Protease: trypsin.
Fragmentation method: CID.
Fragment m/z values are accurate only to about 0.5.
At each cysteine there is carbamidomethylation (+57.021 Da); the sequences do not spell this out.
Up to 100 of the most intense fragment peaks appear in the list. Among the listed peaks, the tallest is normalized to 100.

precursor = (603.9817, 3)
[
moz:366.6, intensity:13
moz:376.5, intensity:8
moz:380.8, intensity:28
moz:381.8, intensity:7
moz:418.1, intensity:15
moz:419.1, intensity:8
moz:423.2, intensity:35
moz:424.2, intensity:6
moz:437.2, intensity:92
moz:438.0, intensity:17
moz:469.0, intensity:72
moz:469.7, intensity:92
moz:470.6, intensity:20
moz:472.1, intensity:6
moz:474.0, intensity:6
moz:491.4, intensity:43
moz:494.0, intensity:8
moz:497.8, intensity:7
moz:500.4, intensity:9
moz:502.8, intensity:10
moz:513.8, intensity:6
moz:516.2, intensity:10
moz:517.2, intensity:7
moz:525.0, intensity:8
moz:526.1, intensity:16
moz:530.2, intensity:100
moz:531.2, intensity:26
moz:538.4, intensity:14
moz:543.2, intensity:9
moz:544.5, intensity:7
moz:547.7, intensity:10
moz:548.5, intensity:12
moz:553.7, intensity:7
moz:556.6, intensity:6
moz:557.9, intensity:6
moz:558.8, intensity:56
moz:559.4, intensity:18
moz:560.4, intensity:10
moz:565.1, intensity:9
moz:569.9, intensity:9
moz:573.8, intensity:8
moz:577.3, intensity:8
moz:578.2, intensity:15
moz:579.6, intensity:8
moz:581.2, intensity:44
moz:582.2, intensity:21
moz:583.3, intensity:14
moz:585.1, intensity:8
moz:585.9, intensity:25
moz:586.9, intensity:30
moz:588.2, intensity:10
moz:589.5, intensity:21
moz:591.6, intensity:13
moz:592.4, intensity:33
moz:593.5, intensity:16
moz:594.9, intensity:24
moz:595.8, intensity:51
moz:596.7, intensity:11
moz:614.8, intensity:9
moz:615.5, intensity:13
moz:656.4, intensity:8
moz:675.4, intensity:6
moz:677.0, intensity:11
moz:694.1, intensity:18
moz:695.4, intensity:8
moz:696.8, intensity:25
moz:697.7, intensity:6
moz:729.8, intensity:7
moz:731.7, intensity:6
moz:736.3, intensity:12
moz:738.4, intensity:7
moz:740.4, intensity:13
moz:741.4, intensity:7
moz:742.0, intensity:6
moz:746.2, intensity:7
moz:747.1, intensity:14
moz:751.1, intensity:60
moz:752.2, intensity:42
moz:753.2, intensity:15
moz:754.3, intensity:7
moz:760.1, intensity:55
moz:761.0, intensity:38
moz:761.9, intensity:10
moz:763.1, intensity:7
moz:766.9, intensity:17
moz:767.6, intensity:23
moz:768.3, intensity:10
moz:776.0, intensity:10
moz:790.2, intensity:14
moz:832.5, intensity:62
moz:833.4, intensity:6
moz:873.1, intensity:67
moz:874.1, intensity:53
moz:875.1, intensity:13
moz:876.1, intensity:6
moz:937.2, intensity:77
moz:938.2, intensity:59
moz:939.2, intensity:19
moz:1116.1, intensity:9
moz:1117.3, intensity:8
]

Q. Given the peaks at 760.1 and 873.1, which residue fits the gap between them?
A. A difference of 113.0 is observed; it matches leucine or isoleucine (L/I), residue mass 113.1.

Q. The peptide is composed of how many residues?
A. It contains 17 residues.

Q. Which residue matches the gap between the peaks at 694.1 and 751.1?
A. The two peaks differ by 57.0; this matches glycine (G), residue mass 57.0.

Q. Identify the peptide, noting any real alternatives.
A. (pyro)-QSPGGHNVIWGLYSALK
Assignment confidence: very strong, 99%

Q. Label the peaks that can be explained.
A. 530.2 -> b10++, 437.2 -> b9++, 469.7 -> y8++, 937.2 -> y8+, 873.1 -> b9+, 832.5 -> b16++, 751.1 -> y7+, 558.8 -> b11++, 760.1 -> b8+, 581.2 -> y5+, 696.8 -> b13++, 582.2 -> y5+ iso1, 694.1 -> y6+, 418.1 -> y4+, 740.4 -> b14++

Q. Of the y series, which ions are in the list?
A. y4, y5, y6, y7 and y8.

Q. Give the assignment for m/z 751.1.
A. The ion observed at m/z 751.1 is y7+. It represents the last 7 residues (GLYSALK), charge 1+.

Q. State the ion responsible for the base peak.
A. m/z 530.2 corresponds to b10++, i.e. the first 10 residues (QSPGGHNVIW), charge 2+.

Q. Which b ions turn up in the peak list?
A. b8, b9, b10, b11, b13, b14 and b16.